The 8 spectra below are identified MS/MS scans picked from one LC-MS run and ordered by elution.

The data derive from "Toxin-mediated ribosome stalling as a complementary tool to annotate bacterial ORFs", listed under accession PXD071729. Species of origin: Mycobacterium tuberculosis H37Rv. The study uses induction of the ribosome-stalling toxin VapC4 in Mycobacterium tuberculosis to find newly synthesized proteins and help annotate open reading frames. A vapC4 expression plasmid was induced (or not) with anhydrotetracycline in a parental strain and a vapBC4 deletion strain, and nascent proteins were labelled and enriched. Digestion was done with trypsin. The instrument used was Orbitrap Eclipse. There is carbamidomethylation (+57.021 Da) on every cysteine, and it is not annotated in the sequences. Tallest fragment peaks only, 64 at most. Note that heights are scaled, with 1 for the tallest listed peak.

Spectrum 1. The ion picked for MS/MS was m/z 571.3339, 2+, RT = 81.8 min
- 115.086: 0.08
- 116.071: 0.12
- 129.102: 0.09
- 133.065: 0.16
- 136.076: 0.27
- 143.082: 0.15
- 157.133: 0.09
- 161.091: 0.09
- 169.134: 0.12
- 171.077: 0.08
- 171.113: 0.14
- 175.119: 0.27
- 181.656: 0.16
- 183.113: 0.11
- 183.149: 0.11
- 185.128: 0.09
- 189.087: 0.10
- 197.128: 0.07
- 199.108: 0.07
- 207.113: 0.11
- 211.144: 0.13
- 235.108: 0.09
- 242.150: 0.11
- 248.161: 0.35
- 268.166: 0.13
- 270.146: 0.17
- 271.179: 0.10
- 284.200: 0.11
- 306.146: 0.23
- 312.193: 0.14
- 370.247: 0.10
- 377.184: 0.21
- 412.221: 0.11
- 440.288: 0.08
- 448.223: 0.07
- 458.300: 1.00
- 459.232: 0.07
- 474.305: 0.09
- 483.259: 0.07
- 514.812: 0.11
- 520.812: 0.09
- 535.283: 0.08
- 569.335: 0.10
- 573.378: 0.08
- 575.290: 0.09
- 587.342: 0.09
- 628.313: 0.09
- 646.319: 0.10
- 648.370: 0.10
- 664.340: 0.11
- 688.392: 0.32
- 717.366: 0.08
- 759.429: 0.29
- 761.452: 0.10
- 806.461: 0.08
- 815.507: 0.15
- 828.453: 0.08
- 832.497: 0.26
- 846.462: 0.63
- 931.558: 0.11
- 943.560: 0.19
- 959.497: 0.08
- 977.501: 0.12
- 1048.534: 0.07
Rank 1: TPQELVSLVR - probable, 90%
Calculated mass: 1140.6503 Da
Matched intensity: 12%
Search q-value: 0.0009
From protein: UPF0053 protein Rv1842c (Rv1842c, P9WFP3)
Stretches of unproven order: E4-L5, S7-V9
Matched peaks:
- 175.119: y(1)
- 474.305: y(4)
- 573.378: y(5)
- 815.507: y(7)
- 943.560: y(8)
- 520.812: y(9)(2+)
- 199.108: b(2)
- 370.247: y(3)-NH3
- 171.113: a(2)
Further peaks fit a co-eluting peptide: IPVALLTTTGR, charge 2, m/z 571.35; its peaks: b(2) 211.144, y(5) 535.283, y(6) 648.370, y(7) 761.452, y(8) 832.497, y(9) 931.558

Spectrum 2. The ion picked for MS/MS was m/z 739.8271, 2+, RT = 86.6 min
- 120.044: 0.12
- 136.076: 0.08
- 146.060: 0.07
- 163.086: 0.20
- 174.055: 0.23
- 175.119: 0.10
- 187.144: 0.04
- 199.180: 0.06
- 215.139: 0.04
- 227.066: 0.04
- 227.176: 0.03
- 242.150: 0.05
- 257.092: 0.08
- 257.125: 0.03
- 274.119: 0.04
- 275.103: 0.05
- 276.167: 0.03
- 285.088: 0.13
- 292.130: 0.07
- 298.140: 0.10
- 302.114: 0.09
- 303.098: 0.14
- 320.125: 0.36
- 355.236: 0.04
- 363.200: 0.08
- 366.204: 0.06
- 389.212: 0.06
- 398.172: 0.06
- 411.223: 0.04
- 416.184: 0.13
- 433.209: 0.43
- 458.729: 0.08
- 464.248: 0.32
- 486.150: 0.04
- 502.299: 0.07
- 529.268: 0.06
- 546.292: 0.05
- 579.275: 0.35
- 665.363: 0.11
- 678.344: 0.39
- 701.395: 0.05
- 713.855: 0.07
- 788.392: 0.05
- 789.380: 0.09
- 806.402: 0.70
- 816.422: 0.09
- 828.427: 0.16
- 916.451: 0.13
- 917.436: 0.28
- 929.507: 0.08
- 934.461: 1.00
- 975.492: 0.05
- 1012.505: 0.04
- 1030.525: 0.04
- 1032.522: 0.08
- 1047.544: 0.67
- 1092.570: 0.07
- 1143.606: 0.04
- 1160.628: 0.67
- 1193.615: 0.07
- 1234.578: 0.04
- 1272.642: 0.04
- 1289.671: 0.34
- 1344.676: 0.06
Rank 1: EDSDGFYYIVDR - probable, 90%
Calculated mass: 1477.6361 Da
Matched intensity: 9%
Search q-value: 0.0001
From protein: Medium/long-chain-fatty-acid--CoA ligase FadD8 (fadD8, O06417)
Stretches of unproven order: E1-D2, S3-D4, V10-D11
Matched peaks:
- 175.119: y(1)
- 389.212: y(3)
- 502.299: y(4)
- 665.363: y(5)
- 828.427: y(6)
- 975.492: y(7)
- 1032.522: y(8)
- 1234.578: y(10)
- 227.066: b(2)-H2O
- 486.150: b(5)-H2O
- 136.076: Y immonium

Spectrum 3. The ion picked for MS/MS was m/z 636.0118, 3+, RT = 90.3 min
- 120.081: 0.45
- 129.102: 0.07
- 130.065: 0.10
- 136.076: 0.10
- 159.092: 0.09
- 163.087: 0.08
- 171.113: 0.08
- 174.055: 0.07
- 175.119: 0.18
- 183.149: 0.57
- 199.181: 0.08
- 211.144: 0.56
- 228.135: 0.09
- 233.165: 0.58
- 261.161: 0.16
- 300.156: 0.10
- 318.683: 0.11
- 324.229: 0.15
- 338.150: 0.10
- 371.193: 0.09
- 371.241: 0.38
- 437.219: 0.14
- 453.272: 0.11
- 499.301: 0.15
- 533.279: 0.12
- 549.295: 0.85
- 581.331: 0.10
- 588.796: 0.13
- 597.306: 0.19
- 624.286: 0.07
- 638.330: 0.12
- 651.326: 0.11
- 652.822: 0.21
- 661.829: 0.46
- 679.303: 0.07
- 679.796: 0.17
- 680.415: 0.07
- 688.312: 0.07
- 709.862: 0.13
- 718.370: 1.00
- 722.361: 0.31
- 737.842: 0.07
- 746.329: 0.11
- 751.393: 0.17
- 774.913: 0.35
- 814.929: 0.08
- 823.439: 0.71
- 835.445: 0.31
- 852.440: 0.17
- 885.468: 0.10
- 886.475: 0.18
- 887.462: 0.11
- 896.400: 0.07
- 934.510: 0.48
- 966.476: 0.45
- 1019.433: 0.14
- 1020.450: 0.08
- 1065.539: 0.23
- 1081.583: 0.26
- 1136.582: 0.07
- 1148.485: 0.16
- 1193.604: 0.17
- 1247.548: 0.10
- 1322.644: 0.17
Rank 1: LFPLIEQVNTDHQPVR - confident, 99%
Calculated mass: 1905.0108 Da
Matched intensity: 68%
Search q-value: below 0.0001
From protein: Antitoxin RelJ (relJ, P9WF25)
Stretches of unproven order: L1-F2, P14-V15
Matched peaks:
- 175.119: y(1)
- 371.241: y(3)
- 499.301: y(4)
- 318.683: y(5)(2+)
- 751.393: y(6)
- 852.440: y(7)
- 966.476: y(8)
- 1065.539: y(9)
- 533.279: y(9)(2+)
- 1193.604: y(10)
- 597.306: y(10)(2+)
- 1322.644: y(11)
- 661.829: y(11)(2+)
- 718.370: y(12)(2+)
- 774.913: y(13)(2+)
- 823.439: y(14)(2+)
- 549.295: y(14)(3+)
- 261.161: b(2)
- 588.796: y(10)-NH3(2+)
- 652.822: y(11)-H2O(2+)
- 709.862: y(12)-NH3(2+)
- 814.929: y(14)-NH3(2+)
- 233.165: a(2)
- 183.149: PL-CO internal
- 211.144: PL internal
- 228.135: QV internal
- 324.229: PLI internal
- 371.193: IEQ internal
- 453.272: PLIE internal
- 581.331: PLIEQ internal
- 120.081: F immonium

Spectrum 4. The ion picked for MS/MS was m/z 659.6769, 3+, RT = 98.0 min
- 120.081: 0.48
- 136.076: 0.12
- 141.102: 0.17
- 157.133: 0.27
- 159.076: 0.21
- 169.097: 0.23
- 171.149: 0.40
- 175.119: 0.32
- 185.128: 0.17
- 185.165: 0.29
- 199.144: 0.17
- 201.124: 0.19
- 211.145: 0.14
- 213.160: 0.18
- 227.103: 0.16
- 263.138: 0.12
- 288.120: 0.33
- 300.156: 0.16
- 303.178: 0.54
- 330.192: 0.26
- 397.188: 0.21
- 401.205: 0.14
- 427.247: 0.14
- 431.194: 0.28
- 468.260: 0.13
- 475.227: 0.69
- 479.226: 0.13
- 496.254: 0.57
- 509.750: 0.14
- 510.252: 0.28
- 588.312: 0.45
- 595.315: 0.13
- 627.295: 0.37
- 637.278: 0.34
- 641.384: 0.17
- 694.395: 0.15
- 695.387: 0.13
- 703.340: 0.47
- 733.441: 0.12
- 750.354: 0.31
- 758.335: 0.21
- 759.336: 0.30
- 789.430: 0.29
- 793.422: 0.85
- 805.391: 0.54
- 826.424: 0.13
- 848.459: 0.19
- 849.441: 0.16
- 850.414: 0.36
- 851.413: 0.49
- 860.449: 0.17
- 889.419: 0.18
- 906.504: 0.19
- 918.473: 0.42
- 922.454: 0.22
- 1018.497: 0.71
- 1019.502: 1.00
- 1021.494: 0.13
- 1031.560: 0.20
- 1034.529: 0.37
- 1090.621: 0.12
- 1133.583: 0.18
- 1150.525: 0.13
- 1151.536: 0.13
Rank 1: VLASPLVTEAM[Oxidation]VLSTCNR - probable, 90%
Calculated mass: 1976.0071 Da
Matched intensity: 9%
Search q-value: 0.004
From protein: Glutamyl-tRNA reductase (hemA, P9WMP7)
Stretches of unproven order: V1-L2, A3-M11, S14-N17
Matched peaks:
- 175.119: y(1)
- 637.278: y(5)
- 750.354: y(6)
- 849.441: y(7)
- 213.160: b(2)
- 185.165: a(2)
Further peaks fit a co-eluting peptide: VVPGGGQVMMPAFDIGDAGR, charge 3, m/z 658.66; its peaks: b(2) 199.144, y(3) 303.178, y(5) 475.227, y(6) 588.312, y(7) 703.340, y(10) 1018.497

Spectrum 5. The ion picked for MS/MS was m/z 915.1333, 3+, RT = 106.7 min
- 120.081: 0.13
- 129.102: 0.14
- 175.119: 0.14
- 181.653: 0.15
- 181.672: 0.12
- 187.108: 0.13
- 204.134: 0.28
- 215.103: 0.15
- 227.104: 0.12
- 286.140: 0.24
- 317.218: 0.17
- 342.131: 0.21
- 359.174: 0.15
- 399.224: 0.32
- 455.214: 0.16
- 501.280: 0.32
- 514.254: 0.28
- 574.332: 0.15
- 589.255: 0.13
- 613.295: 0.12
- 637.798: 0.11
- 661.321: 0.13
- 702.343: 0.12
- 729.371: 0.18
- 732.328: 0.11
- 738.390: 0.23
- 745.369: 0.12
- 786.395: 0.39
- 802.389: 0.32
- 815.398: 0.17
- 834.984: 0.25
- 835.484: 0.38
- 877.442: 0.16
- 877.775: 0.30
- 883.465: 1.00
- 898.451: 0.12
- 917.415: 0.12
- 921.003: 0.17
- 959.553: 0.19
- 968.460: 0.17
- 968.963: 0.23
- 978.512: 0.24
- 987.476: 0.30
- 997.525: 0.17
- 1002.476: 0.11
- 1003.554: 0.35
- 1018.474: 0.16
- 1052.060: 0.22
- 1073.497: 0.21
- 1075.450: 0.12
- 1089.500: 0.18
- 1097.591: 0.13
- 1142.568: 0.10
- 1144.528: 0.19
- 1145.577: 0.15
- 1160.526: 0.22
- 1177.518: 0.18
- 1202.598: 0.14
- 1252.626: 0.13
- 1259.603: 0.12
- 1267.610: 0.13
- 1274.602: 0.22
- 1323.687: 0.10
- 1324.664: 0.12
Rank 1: LPEDWFDGDPTVIVDREEITVIGK - probable, 90%
Calculated mass: 2742.3752 Da
Matched intensity: 24%
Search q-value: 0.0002
From protein: Uncharacterized protein Rv1265 (Rv1265, P9WM49)
Stretches of unproven order: P2-E3, G8-D9, P10-V21, G23-K24
Matched peaks:
- 204.134: y(2)
- 317.218: y(3)
- 834.984: y(15)(2+)
- 921.003: y(17)(2+)
- 978.512: y(18)(2+)
- 1052.060: y(19)(2+)
- 1202.598: y(21)(2+)
- 877.442: y(23)(3+)
- 455.214: b(4)
- 1075.450: b(9)
- 129.102: y(1)-H2O
- 187.108: y(2)-NH3
- 120.081: F immonium
- 835.484: y(15)(2+) iso1
- 877.775: y(23)(3+) iso1
Further peaks fit a co-eluting peptide: NMITGAAQMDGAILVVAATDGPM[Oxidation]PQTR, charge 3, m/z 915.78; its peaks: y(1) 175.119, b(3) 359.174, y(4) 501.280, y(6) 745.369, y(7) 802.389, y(8) 917.415, y(10) 1089.500, y(12) 1259.603

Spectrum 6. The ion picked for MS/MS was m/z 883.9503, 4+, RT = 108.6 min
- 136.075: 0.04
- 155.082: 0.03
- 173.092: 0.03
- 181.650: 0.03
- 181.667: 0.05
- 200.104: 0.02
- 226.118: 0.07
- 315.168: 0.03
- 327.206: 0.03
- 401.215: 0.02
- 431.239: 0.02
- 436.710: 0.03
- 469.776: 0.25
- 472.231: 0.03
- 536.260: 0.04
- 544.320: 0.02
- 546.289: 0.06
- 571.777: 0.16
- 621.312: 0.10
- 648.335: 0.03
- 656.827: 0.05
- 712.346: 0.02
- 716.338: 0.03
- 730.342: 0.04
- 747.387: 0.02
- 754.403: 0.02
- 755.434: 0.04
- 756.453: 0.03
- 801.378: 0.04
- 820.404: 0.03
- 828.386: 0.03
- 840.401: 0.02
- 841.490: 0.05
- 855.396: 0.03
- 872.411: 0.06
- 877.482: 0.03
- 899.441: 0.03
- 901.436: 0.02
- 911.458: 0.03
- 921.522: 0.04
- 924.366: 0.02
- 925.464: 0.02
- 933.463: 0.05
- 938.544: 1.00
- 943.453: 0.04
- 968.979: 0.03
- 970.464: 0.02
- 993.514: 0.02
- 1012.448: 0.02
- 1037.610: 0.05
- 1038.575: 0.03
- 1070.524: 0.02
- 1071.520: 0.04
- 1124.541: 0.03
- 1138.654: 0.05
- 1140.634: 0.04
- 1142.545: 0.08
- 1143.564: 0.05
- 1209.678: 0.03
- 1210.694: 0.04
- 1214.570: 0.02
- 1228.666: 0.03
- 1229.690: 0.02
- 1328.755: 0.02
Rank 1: ATAASAEQAAAQAVAAANAYESAYAATVPPTVIAANR - probable, 90%
Calculated mass: 3531.7594 Da
Matched intensity: 59%
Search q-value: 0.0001
From protein: PPE family protein PPE9 (PPE9, L0T6B3)
Stretches of unproven order: A1-T2, S5-Q8, V14-A26, P30-V32, A34-R37
Matched peaks:
- 431.239: y(4)
- 544.320: y(5)
- 841.490: y(8)
- 938.544: y(9)
- 469.776: y(9)(2+)
- 1037.610: y(10)
- 1138.654: y(11)
- 173.092: b(2)
- 315.168: b(4)
- 730.342: b(8)
- 801.378: b(9)
- 872.411: b(10)
- 943.453: b(11)
- 1071.520: b(12)
- 1142.545: b(13)
- 921.522: y(9)-NH3
- 155.082: b(2)-H2O
- 226.118: b(3)-H2O
- 855.396: b(10)-NH3
- 1124.541: b(13)-H2O
- 200.104: QA internal
- 136.075: Y immonium

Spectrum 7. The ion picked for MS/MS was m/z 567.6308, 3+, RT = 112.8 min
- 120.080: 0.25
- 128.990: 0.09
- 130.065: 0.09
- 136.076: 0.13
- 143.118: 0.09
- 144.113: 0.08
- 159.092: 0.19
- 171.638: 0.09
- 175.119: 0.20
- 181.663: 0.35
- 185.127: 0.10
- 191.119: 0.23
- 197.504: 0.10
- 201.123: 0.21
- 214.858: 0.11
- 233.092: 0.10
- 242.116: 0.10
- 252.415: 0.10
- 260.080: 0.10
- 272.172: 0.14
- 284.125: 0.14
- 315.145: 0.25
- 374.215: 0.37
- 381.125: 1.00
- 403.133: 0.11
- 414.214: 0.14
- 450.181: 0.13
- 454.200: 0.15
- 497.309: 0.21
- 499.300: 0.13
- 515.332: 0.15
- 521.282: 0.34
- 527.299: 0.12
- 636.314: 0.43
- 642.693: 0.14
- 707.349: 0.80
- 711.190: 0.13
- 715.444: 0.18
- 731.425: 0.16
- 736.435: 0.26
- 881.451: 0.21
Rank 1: AGWVLPADAIADFAAGR - confident, 99%
Calculated mass: 1699.8682 Da
Matched intensity: 41%
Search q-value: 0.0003
From protein: Conserved protein (Rv3040c, O53287)
Stretches of unproven order: A1-W3, P6-A9, A14-G16
Matched peaks:
- 175.119: y(1)
- 374.215: y(4)
- 521.282: y(5)
- 636.314: y(6)
- 707.349: y(7)
- 315.145: b(3)
- 414.214: b(4)
- 527.299: b(5)
- 881.451: b(9)
- 284.125: PAD internal
- 120.080: F immonium
- 159.092: W immonium

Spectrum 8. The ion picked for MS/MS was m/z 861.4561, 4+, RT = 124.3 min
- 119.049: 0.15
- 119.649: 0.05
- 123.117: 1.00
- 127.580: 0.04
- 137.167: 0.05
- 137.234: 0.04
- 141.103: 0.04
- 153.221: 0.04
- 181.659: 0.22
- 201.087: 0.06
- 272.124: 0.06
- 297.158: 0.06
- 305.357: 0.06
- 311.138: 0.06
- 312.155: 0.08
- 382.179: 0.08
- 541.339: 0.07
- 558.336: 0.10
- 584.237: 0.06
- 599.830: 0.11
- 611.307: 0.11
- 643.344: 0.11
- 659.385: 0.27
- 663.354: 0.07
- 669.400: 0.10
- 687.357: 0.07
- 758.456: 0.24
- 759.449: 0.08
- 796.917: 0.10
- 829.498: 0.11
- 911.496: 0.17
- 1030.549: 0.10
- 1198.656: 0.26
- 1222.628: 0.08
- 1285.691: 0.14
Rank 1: LNSLLQGGQPVDVAEAIAYFASPASNAVTGNVIR - probable, 90%
Calculated mass: 3441.7892 Da
Matched intensity: 53%
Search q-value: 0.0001
From protein: 3-oxoacyl-[acyl-carrier-protein] reductase [NADH] (fabG4, I6Y778)
Stretches of unproven order: L1-L5, G7-Q9, P10-D12, V13-A21, P23-A24, S25-N26, G30-R34
Matched peaks:
- 558.336: y(5)
- 659.385: y(6)
- 758.456: y(7)
- 829.498: y(8)
- 1030.549: y(10)
- 1198.656: y(12)
- 599.830: y(12)(2+)
- 1285.691: y(13)
- 643.344: y(13)(2+)
- 541.339: b(5)
- 669.400: b(6)
- 911.496: b(9)
- 1222.628: b(12)
- 297.158: b(3)-H2O
- 201.087: AE internal
- 272.124: AEA internal
- 311.138: YF internal
- 312.155: PVD internal
- 382.179: AYF internal
- 611.307: PVDVAE internal